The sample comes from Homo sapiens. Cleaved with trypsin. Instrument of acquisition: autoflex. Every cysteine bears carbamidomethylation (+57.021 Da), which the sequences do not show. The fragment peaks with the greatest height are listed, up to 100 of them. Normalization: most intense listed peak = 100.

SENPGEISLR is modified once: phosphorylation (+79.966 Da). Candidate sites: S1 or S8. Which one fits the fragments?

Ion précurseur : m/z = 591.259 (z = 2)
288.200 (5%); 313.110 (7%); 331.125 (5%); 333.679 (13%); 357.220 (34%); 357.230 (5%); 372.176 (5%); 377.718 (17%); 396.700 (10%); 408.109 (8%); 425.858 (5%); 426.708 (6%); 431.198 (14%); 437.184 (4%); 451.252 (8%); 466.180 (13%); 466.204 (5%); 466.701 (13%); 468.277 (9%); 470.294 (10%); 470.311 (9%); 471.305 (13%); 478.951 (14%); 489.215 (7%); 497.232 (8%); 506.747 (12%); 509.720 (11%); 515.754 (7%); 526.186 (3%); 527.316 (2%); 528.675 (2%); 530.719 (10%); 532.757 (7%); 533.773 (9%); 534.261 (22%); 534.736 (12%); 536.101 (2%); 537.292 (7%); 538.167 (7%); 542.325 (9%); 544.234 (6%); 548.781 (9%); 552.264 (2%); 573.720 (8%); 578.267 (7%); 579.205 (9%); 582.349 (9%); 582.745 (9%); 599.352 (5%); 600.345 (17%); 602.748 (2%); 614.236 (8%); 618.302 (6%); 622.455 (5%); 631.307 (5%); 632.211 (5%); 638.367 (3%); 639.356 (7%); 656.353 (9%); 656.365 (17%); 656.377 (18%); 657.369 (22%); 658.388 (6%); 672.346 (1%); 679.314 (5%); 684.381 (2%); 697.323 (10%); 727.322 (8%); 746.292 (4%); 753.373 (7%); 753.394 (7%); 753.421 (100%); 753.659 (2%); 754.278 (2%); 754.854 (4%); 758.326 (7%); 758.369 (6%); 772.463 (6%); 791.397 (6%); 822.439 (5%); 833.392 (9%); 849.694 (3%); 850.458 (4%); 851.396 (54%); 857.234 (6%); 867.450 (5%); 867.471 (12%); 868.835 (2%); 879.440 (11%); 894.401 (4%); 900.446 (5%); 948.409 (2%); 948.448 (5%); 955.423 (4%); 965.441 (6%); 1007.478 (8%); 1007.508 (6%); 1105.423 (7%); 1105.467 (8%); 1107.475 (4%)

The location is S8: SENPGEIS[+79.9663]LR. b(6) at 614.236, y(5) at 697.323 and y(7) at 851.396 can be explained by S8 but not by S1.

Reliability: 0.99
Ions assigned:
288.200 → y(2)
313.110 → b(3)-H2O
331.125 → b(3)
357.220 → y(3)-H3PO4
437.184 → y(3)-H2O
470.311 → y(4)-H3PO4
582.745 → parent-NH3++
599.352 → y(5)-H3PO4
614.236 → b(6)
656.365 → y(6)-H3PO4
679.314 → y(5)-H2O
697.323 → y(5)
727.322 → b(7)
753.421 → y(7)-H3PO4
833.392 → y(7)-H2O
851.396 → y(7)
867.471 → y(8)-H3PO4
948.409 → y(8)-NH3
965.441 → y(8)